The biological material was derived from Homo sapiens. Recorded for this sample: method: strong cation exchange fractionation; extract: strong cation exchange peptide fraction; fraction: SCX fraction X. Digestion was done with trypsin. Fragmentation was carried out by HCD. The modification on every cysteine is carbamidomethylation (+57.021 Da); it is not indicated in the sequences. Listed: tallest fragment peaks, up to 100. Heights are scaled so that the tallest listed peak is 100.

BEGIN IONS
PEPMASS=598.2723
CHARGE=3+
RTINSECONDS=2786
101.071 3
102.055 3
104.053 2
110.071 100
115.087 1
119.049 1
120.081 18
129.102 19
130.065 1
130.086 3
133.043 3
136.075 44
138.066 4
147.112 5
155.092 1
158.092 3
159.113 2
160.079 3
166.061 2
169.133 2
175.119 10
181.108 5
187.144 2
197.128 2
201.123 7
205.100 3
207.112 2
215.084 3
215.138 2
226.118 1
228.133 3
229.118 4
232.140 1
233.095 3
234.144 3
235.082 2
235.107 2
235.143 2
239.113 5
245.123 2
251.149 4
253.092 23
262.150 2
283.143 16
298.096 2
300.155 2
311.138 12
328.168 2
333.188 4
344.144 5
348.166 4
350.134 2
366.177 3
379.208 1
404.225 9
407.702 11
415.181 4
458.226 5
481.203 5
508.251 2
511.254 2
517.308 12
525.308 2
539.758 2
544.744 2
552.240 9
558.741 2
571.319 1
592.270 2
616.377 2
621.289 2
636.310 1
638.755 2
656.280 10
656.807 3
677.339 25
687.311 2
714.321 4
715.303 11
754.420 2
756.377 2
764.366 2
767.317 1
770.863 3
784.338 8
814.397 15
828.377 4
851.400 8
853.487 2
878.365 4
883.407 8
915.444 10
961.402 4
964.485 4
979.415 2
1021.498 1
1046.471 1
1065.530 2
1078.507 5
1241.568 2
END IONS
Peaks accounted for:
110.07,immonium H
133.04,immonium C(cam)
136.08,immonium Y
158.09,y1-NH3
175.12,y1
201.12,internal-DI-CO
207.11,internal-AY-CO
229.12,internal-DI
235.08,b2-H2O
235.11,internal-AY
239.11,internal-TH
245.12,y2-NH3
253.09,b2
262.15,y2
298.10,internal-HC
300.16,internal-IDA
333.19,y3
344.14,internal-DID
348.17,b3-H2O
350.13,internal-DAY
366.18,b3
404.23,y4
407.70,y7^2+
415.18,internal-DIDA
458.23,y8^2+
481.20,b4
517.31,y5
539.76,y9^2+
552.24,b5
558.74,b9^2+
592.27,p-H2O^3+
621.29,y10^2+
638.76,b10^2+
656.81,y11^2+
677.34,y6
687.31,a6
714.32,y12^2+
715.30,b6
770.86,y13^2+
814.40,y7
828.38,y14^2+
878.37,b7
915.44,y8
961.40,b8-H2O
979.42,b8
1078.51,y9
1241.57,y10
Possible peptides:
#1 HDIDAYYTHCLAASR - 0.99
Share of listed intensity explained: 66%
Bonds covered: 14 of 14
From protein: Zinc finger protein 462 (ZNF462, Q96JM2)
Position in protein: 1720-1734
Order taken from the database: none